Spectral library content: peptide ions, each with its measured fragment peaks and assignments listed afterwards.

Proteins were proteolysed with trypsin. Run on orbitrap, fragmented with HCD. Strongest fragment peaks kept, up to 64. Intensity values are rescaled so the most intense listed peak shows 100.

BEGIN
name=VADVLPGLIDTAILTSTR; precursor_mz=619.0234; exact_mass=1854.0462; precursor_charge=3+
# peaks
m/z=133.086, intensity=63
m/z=143.118, intensity=21, ann=a2
m/z=155.082, intensity=15, ann=internal PG
m/z=171.113, intensity=44, ann=b2
m/z=173.129, intensity=17
m/z=175.119, intensity=14, ann=y1
m/z=187.108, intensity=14
m/z=268.166, intensity=57, ann=internal LPG
m/z=286.141, intensity=95, ann=b3
m/z=346.170, intensity=14, ann=y3-NH3
m/z=353.257, intensity=14
m/z=357.213, intensity=42
m/z=399.225, intensity=23, ann=internal ADVL
m/z=464.247, intensity=100, ann=y4
m/z=496.280, intensity=18, ann=internal PGLID
m/z=498.291, intensity=20, ann=b5
m/z=577.334, intensity=97, ann=y5
m/z=690.410, intensity=92, ann=y6
m/z=761.446, intensity=23, ann=y7
m/z=977.521, intensity=59, ann=y9
END
Chance of being right: 98%

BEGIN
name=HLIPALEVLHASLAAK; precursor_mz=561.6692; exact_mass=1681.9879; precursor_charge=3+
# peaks
m/z=120.081, intensity=22
m/z=127.086, intensity=5
m/z=129.102, intensity=13, ann=y1-H2O
m/z=130.086, intensity=13, ann=y1-NH3
m/z=147.113, intensity=20, ann=y1
m/z=169.097, intensity=20
m/z=181.097, intensity=5
m/z=183.148, intensity=8
m/z=186.124, intensity=6
m/z=197.093, intensity=19
m/z=199.181, intensity=6
m/z=211.145, intensity=11
m/z=214.119, intensity=41
m/z=218.151, intensity=7, ann=y2
m/z=223.155, intensity=16, ann=a2
m/z=226.448, intensity=11
m/z=226.477, intensity=9
m/z=230.077, intensity=19
m/z=246.181, intensity=12
m/z=251.151, intensity=30, ann=b2
m/z=282.182, intensity=8
m/z=306.695, intensity=7
m/z=310.212, intensity=13
m/z=312.119, intensity=11
m/z=324.229, intensity=7
m/z=329.145, intensity=55
m/z=342.205, intensity=12
m/z=343.160, intensity=16
m/z=346.225, intensity=17, ann=b3-H2O
m/z=349.204, intensity=10, ann=y7 2+
m/z=364.235, intensity=18, ann=b3
m/z=379.196, intensity=5
m/z=383.733, intensity=38
m/z=397.207, intensity=36
m/z=411.225, intensity=6
m/z=414.234, intensity=9
m/z=423.297, intensity=6
m/z=425.205, intensity=9
m/z=439.220, intensity=6
m/z=442.230, intensity=10
m/z=456.245, intensity=8
m/z=456.317, intensity=95
m/z=532.330, intensity=6, ann=b5
m/z=551.392, intensity=5
m/z=555.311, intensity=7
m/z=569.404, intensity=67
m/z=612.381, intensity=15
m/z=645.406, intensity=7, ann=b6
m/z=660.387, intensity=22, ann=y13 2+
m/z=669.405, intensity=16
m/z=682.486, intensity=100
m/z=697.400, intensity=14, ann=y7
m/z=713.424, intensity=7
m/z=716.933, intensity=8, ann=y14 2+
m/z=766.461, intensity=15
m/z=774.454, intensity=12, ann=b7
m/z=795.573, intensity=42
m/z=810.481, intensity=12, ann=y8
m/z=873.517, intensity=7, ann=b8
m/z=910.595, intensity=85
m/z=1024.637, intensity=36
m/z=1038.604, intensity=6, ann=y10
m/z=1173.647, intensity=6
m/z=1246.419, intensity=5
END
Chance of being right: 99%

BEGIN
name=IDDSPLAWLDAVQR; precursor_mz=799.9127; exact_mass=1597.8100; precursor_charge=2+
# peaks
m/z=102.091, intensity=26
m/z=175.119, intensity=26, ann=y1
m/z=183.149, intensity=56, ann=internal PL-CO
m/z=211.143, intensity=41, ann=internal PL
m/z=339.166, intensity=60
m/z=344.143, intensity=18, ann=b3
m/z=385.219, intensity=18, ann=y3-NH3
m/z=473.282, intensity=57, ann=y4
m/z=588.303, intensity=17, ann=y5
m/z=611.734, intensity=20
m/z=701.387, intensity=60, ann=y6
m/z=717.388, intensity=16
m/z=887.463, intensity=100, ann=y7
m/z=958.505, intensity=80, ann=y8
m/z=1168.643, intensity=79, ann=y10
END
Chance of being right: 99%